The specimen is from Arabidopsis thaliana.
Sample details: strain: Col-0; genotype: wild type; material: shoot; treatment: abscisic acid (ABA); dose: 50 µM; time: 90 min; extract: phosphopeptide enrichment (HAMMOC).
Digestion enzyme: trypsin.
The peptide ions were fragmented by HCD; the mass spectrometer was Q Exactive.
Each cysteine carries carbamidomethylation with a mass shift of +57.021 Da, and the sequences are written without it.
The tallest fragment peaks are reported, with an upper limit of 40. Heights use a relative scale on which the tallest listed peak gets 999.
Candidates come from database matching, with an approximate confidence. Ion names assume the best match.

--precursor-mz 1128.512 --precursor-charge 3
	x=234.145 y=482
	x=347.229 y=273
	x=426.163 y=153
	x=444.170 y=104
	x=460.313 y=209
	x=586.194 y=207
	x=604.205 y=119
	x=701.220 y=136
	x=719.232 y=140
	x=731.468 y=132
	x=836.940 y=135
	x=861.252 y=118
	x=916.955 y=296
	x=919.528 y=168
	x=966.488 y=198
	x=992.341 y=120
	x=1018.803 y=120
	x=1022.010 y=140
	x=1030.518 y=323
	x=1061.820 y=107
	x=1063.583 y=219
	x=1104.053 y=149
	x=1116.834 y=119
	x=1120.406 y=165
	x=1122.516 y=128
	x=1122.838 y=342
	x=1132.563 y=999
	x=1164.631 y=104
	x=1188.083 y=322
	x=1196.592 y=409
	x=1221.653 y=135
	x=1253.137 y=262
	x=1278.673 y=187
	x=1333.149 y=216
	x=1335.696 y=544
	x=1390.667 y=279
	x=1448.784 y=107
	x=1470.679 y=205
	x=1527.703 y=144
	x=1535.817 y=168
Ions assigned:
234.145  y(2)
347.229  y(3)
460.313  y(4)
731.468  y(7)
919.528  y(9)
1063.583  y(11)
1164.631  y(12)
1221.653  y(13)
1278.673  y(14)
1335.696  y(15)
1448.784  y(16)
1535.817  y(17)
836.940  y(18) 2+
916.955  y(19) 2+
966.488  y(20) 2+
1030.518  y(21) 2+
1104.053  y(22) 2+
1132.563  y(23) 2+
1196.592  y(24) 2+
1253.137  y(25) 2+
1333.149  y(26) 2+
1390.667  y(27) 2+
1470.679  y(28) 2+
1527.703  y(29) 2+
1018.803  y(29) 3+
1061.820  y(30) 3+
444.170  b(4)
604.205  b(5)
719.232  b(6)
992.341  b(8)
1120.406  b(9)
1022.010  y(21)-NH3 2+
1188.083  y(24)-NH3 2+
426.163  b(4)-H2O
586.194  b(5)-H2O
701.220  b(6)-H2O
861.252  b(7)-H2O
1122.516  parent-H2O 3+
1122.838  parent-NH3 3+
Interpretation: EAENCDCLQGFQVCHSLGGGTGSGMGTLLISK, probability 99%
Modified residues: only the fixed ones
Explained intensity: 99%
Bond coverage: 25 of 31
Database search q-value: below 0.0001
Measured neutral mass: 3382.514 Da